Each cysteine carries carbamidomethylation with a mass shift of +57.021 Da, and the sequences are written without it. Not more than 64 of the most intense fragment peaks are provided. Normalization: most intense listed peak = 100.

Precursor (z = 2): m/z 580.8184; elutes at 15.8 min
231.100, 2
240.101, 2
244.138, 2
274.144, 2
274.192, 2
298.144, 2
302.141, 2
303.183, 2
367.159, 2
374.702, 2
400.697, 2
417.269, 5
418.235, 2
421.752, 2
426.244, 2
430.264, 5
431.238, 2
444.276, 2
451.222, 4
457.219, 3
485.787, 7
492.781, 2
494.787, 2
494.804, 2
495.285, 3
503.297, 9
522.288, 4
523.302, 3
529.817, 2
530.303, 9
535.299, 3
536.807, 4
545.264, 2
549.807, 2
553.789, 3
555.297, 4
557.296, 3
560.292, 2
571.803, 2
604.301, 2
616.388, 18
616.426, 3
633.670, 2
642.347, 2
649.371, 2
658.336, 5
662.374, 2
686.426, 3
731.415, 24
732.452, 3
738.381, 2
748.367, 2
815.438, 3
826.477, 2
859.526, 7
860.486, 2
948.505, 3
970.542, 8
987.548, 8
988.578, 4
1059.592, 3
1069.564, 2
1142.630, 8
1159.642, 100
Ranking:
  TAEKDLSIQR | very strong, 99%
Mods: none | Backbone bonds with an ion: 7 of 9 | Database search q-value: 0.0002 | Neutral mass: 1159.622 Da | Order not shown by the fragments: S7-I8, Q9-R10
What each peak is: {"274.144": "a3", "302.141": "b3", "303.183": "y2", "421.752": "y7-NH3++", "430.264": "y7++", "494.787": "y8++", "503.297": "y4", "530.303": "y9++", "545.264": "b5", "616.388": "y5", "731.415": "y6", "859.526": "y7", "970.542": "y8-H2O", "1059.592": "y9"}

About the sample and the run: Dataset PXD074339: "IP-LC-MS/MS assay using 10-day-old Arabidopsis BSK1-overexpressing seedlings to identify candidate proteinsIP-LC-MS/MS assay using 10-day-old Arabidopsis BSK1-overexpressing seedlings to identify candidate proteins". Species sampled: Arabidopsis thaliana. The digesting enzyme was trypsin. Peptides were fragmented with CID and the spectra were recorded on timsTOF Pro.